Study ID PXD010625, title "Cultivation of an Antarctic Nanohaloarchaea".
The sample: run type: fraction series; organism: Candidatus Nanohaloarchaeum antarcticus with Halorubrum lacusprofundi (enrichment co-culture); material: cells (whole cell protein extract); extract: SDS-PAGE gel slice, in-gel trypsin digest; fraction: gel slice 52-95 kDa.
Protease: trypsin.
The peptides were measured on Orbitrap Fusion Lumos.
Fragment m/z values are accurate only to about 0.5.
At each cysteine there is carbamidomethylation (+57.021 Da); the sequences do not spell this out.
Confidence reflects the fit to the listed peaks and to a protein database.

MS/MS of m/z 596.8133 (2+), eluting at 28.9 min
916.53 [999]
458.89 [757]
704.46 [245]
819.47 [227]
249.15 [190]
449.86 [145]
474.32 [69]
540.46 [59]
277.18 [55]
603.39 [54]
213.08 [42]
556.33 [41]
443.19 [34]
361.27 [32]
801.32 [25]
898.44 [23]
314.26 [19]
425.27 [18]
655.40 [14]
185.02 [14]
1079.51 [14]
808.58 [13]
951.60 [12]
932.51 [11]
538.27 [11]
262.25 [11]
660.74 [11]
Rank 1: LYPDTEIVSR (0.99)
PTMs: none
Elemental formula: C53H85N13O18
Theoretical neutral mass: 1191.6136 Da
Error: -1.3 ppm
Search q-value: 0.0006
Order taken from the database: S9-R10
Peak assignments: y2 262.25, y3 361.27, y4 474.32, y5 603.39, y6 704.46, y7 819.47, y8 916.53, y8^2 458.89, y9^2 540.46, b2 277.18, y7-H2O 801.32, y8-H2O 898.44, y8-H2O^2 449.86, a2 249.15